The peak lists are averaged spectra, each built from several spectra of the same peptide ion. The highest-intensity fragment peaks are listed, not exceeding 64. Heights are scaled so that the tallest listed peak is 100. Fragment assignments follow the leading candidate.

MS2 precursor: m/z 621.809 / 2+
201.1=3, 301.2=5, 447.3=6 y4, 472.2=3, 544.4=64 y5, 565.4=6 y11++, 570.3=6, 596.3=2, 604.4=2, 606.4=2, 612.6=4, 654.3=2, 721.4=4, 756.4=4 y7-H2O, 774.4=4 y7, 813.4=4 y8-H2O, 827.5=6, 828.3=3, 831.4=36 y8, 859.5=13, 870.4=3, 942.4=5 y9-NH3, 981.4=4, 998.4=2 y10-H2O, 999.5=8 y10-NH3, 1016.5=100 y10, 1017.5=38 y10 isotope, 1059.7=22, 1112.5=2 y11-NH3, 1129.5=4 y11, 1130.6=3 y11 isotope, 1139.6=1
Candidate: LIGQGDDPWGGK
Est. probability: 0.99
Calculated mass: 1241.6041 Da
Bonds covered: 6 of 11
Source protein: Protein YceI (yceI, P0A8X2)
Location: 140-151

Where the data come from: Species sampled: Escherichia coli. The technique used to fragment the peptides was HCD. Fragment masses are of low resolution, good to about 0.5 m/z.